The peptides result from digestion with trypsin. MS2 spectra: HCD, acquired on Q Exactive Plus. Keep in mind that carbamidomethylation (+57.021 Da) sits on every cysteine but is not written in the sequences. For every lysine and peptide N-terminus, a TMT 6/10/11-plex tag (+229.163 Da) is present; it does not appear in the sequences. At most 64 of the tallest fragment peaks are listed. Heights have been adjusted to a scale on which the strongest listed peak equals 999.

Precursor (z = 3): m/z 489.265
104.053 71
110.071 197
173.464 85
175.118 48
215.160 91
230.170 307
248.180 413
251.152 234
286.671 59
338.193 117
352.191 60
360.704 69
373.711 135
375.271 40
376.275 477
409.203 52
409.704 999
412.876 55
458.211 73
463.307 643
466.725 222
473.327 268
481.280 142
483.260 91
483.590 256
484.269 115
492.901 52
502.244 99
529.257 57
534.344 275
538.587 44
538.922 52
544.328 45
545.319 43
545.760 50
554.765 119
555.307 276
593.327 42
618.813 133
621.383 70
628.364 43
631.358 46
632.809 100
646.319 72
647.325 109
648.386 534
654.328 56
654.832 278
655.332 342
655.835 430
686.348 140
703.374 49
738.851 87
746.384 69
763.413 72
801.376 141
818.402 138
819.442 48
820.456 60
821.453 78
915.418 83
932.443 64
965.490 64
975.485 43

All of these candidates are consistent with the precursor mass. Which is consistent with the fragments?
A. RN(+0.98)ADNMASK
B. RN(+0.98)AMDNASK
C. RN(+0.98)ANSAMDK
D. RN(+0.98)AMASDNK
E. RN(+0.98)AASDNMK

It is B, RN(+0.98)AMDNASK. For the b and y ions, the match counts are 10 for A, 16 for B, 6 for C, 8 for D and 5 for E.

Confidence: firm
Assigned peaks: 376.275 is y1; 463.307 is y2; 534.344 is y3; 648.386 is y4; 763.413 is y5; 965.490 is y7; 251.152 is b2++; 286.671 is b3++; 703.374 is b4; 352.191 is b4++; 818.402 is b5; 409.704 is b5++; 932.443 is b6; 466.725 is b6++; 502.244 is b7++; 545.760 is b8++; 631.358 is y4-NH3; 746.384 is y5-NH3; 484.269 is b2-NH3; 555.307 is b3-NH3; 686.348 is b4-NH3; 801.376 is b5-NH3; 915.418 is b6-NH3; 458.211 is b6-NH3++; 483.260 is precursor-H2O+++; 483.590 is precursor-NH3+++; 104.053 is Imm-M; 230.170 is intact tag